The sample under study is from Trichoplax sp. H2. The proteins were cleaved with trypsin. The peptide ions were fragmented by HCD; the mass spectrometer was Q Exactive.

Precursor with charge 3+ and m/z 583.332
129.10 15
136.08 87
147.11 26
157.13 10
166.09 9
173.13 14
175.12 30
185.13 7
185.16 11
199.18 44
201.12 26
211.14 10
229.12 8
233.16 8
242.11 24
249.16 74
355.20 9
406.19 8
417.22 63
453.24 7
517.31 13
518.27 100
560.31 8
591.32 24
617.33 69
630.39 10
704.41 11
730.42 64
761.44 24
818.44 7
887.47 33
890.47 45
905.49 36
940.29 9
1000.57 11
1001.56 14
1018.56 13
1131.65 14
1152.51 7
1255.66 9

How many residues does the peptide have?
Residue count: 16.

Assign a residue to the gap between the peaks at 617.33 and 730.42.
The distance between the peaks is 113.09, which fits the residue mass of leucine or isoleucine (L/I), 113.08.

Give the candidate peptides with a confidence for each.
(+42.01)-AQLVHINSILVTGANR, probability 99%

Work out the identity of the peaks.
int SI-CO at 173.13, y1 at 175.12, int SI at 201.12, b2 at 242.11, b3 at 355.20, y4 at 417.22, y5 at 518.27, b5 at 591.32, y6 at 617.33, b6 at 704.41, y7 at 730.42, b7 at 818.44, b8-H2O at 887.47, b8 at 905.49, b9-H2O at 1000.57, b9 at 1018.56, b10 at 1131.65